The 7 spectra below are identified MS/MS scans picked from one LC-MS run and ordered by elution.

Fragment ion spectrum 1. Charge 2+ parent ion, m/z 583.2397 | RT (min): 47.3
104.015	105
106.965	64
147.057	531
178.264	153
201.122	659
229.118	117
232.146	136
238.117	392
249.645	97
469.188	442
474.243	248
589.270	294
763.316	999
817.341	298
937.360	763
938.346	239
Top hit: DLC[+71.0371]C[+71.0371]DNQGR
Match confidence: 90%
Other possibilities: none in contention
Explained peaks: 201.122: a2; 229.118: b2; 469.188: y7++; 474.243: y4; 589.270: y5; 763.316: y6; 937.360: y7

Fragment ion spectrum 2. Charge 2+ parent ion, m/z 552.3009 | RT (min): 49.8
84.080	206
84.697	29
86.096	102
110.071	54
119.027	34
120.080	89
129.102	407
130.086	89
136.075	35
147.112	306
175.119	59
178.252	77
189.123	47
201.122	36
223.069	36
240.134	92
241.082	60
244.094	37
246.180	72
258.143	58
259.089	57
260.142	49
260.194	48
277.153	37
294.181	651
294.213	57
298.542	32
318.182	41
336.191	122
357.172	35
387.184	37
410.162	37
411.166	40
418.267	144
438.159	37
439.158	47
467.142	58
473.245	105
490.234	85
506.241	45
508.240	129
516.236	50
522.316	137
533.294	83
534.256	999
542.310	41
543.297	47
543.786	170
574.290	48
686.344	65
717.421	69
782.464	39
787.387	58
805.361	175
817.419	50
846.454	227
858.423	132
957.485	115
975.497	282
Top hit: KEEALDTAVK
Match confidence: 99%
Other possibilities: none in contention
Explained peaks: 84.080: Imm-K-NH3; 86.096: Imm-L/I; 129.102: y1-H2O; 130.086: y1-NH3; 147.112: y1; 240.134: b2-H2O; 246.180: y2; 258.143: b2; 277.153: b5-H2O++; 387.184: b3; 418.267: y4; 533.294: y5; 543.297: parent-H2O++; 543.786: parent-NH3++; 686.344: b6; 717.421: y7; 787.387: b7; 846.454: y8; 858.423: b8; 957.485: b9; 975.497: y9

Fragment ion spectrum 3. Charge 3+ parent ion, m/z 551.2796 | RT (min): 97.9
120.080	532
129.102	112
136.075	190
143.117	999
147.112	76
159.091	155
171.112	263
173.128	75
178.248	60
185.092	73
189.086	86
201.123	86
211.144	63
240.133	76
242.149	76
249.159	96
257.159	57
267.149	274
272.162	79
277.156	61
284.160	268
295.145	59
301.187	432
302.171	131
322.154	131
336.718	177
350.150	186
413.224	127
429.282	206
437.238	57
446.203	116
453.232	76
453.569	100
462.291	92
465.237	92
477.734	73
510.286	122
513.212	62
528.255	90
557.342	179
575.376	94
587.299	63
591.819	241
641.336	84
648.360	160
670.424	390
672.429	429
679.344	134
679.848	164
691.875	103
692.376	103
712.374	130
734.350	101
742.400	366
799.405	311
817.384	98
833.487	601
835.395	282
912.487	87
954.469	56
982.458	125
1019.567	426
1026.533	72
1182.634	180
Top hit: FFPSFNISAIDHTR
Match confidence: 99%
Other possibilities: none in contention
Explained peaks: 120.080: Imm-F; 267.149: a2; 295.145: b2; 413.224: y3; 453.232: y12+++; 453.569: y12+++ isotope; 528.255: y4; 587.299: y10++; 641.336: y5; 679.344: y12++; 679.848: y12++ isotope; 712.374: y6; 799.405: y7; 912.487: y8; 1026.533: y9

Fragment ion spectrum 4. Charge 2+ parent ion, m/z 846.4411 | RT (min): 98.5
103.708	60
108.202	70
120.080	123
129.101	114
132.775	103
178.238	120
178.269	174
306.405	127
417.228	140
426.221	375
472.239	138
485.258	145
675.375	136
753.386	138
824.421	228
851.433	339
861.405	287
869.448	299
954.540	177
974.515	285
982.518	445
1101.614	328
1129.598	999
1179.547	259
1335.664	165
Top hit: DKIDFVIWTGDNIR
Match confidence: 90%
Other possibilities: none in contention
Explained peaks: 120.080: Imm-F; 472.239: b4; 861.405: y7; 974.515: y8; 1335.664: y11

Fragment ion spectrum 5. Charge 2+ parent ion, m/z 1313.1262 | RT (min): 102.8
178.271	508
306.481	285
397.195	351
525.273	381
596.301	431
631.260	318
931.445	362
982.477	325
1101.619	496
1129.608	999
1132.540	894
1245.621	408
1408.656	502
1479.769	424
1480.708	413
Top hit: GVTNFEVGDQVAYISNSTFAQYSK
Match confidence: 90%
Other possibilities: none in contention
Explained peaks: 525.273: y4; 596.301: y5; 631.260: b6-NH3; 931.445: y8; 1132.540: y10; 1245.621: y11; 1408.656: y12

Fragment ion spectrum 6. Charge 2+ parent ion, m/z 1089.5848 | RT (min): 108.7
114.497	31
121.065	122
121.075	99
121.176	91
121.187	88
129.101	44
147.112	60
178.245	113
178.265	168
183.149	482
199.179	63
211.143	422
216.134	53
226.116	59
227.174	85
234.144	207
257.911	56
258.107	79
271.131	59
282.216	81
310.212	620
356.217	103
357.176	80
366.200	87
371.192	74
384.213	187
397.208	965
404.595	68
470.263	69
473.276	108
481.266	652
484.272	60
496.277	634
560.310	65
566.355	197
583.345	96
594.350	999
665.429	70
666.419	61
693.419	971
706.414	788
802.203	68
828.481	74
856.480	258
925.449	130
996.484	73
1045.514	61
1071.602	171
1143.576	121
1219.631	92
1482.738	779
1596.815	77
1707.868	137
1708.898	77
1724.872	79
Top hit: LLVQEIPLEFAPFQYTNR
Match confidence: 90%
Other possibilities: none in contention
Explained peaks: 199.179: a2; 227.174: b2; 583.345: b5; 925.449: y7; 996.484: y8; 1143.576: y9; 1482.738: y12; 1707.868: y14-NH3; 1724.872: y14

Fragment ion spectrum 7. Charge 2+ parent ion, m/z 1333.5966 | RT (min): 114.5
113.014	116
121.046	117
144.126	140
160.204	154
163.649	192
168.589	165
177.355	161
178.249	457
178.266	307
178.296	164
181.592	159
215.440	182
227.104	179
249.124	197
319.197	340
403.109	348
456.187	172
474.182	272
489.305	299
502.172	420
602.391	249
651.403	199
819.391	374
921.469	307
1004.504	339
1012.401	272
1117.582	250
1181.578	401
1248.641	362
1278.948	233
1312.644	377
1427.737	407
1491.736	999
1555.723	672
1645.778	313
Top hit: GDDDVFTDFVGWMIM[+15.9949]GM[+15.9949]DLGLTAK
Match confidence: 90%
Other possibilities: none in contention
Explained peaks: 319.197: y3; 403.109: b4; 474.182: a5; 489.305: y5; 502.172: b5; 602.391: y6; 819.391: y15-NH3++; 921.469: y9; 1004.504: y10-CH4SO; 1012.401: b9; 1181.578: y11; 1312.644: y12; 1491.736: y14-CH4SO; 1555.723: y14

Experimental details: Experimental condition: organism: Saccharomyces cerevisiae. The enzyme used for digestion was trypsin. The spectra were recorded with HCD fragmentation.